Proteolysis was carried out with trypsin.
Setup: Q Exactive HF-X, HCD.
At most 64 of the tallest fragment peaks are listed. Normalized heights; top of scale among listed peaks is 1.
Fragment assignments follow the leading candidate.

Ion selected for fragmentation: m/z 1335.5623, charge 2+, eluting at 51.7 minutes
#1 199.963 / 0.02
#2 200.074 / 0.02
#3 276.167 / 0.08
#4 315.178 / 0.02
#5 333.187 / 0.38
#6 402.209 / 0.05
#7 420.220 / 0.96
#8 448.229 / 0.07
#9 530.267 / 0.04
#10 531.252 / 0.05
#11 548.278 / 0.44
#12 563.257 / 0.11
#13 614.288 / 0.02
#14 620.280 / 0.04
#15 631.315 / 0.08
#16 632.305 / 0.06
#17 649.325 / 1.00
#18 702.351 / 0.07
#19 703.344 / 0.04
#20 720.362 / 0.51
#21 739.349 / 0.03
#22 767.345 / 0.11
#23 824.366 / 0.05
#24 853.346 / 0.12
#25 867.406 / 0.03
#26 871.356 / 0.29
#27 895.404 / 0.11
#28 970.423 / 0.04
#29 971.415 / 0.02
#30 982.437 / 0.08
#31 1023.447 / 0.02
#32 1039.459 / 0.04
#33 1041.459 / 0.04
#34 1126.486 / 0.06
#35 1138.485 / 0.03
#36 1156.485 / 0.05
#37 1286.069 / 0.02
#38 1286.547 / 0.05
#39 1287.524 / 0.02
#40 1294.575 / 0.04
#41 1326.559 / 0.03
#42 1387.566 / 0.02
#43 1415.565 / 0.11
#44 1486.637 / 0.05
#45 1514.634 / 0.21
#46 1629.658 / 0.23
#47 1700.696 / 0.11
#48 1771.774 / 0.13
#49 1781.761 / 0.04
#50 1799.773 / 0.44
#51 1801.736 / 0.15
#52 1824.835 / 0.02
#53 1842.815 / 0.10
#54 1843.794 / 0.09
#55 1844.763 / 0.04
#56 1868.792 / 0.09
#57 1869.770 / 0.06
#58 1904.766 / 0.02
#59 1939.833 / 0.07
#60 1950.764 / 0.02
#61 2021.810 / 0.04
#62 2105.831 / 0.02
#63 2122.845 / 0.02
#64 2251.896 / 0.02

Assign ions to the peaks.
y2 (276.167), y3 (333.187), y4 (420.220), y5 (548.278), y6 (649.325), y7 (720.362), y8 (871.356), y9 (970.423), y10 (1041.459), y11 (1156.485), b4 (448.229), b5 (563.257), b6 (620.280), b7 (767.345), b8 (824.366), b9 (895.404), b10 (982.437), b11 (1039.459), b12 (1126.486), b14 (1415.565), b15 (1514.634), b16 (1629.658), b17 (1700.696), b18 (1799.773), b19 (1950.764), b20 (2021.810), b21 (2122.845), y3-H2O (315.178), y4-H2O (402.209), y5-H2O (530.267), y5-NH3 (531.252), y6-H2O (631.315), y6-NH3 (632.305), y7-H2O (702.351), y8-H2O (853.346), y10-H2O (1023.447), y11-H2O (1138.485), b18-H2O (1781.761), b21-NH3 (2105.831), a7 (739.349), a9 (867.406), a14 (1387.566), a15 (1486.637), a18 (1771.774), precursor-H2O++ (1326.559)

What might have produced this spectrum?
AGYRDGFGASGSC[Carbamidomethyl]EVDAVC[Trioxidation]ATQSGTR
Reliability: probable
Other contenders: none

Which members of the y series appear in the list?
y2, y3, y4, y5, y6, y7, y8, y9, y10 and y11.

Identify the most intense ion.
The ion y6 accounts for m/z 649.325: the last 6 residues (TQSGTR), charge 1+.

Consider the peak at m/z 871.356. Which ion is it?
At m/z 871.356: y8, corresponding to the last 8 residues (CATQSGTR), charge 1+.